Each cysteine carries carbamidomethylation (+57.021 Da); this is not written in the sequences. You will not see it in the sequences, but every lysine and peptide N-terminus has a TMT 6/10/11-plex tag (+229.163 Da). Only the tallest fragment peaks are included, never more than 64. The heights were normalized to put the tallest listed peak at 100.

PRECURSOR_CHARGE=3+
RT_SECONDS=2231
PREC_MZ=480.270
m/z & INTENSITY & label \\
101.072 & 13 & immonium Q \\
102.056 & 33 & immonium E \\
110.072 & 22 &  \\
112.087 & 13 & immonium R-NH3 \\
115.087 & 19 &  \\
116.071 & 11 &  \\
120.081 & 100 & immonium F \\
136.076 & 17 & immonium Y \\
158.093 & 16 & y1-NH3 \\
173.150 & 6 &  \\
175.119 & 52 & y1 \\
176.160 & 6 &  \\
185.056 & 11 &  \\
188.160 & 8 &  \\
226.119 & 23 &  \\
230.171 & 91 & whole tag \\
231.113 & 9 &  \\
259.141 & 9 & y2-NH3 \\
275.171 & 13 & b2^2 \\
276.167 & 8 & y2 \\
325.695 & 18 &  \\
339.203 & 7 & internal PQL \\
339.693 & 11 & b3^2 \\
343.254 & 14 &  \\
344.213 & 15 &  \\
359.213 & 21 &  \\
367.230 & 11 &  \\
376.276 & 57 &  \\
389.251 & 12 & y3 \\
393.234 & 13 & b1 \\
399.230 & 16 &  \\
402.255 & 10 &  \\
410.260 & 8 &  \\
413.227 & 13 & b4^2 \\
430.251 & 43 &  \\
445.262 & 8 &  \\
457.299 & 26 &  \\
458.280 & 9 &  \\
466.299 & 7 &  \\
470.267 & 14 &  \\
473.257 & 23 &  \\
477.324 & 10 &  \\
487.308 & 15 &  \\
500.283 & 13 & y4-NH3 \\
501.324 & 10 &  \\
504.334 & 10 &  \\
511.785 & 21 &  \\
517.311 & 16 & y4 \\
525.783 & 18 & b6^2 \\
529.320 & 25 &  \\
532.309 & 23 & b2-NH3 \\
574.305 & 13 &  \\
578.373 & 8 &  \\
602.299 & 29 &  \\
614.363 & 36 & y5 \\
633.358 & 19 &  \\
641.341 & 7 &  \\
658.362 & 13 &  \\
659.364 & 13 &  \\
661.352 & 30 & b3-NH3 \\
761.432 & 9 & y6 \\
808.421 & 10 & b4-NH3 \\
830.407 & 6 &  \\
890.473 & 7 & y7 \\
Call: YREFPQLTR, probability 0.90
Intensity explained: 49%
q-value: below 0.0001
Protein: NADH dehydrogenase [ubiquinone] 1 beta subcomplex subunit 2, mitochondrial (Ndufb2, Q9CPU2)

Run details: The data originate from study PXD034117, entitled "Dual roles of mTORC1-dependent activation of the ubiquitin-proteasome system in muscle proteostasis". Sampled organism(s): Mus musculus. Conditions of this sample: material: skeletal muscle. Digested with trypsin. What were the spectra measured on? Q Exactive HF.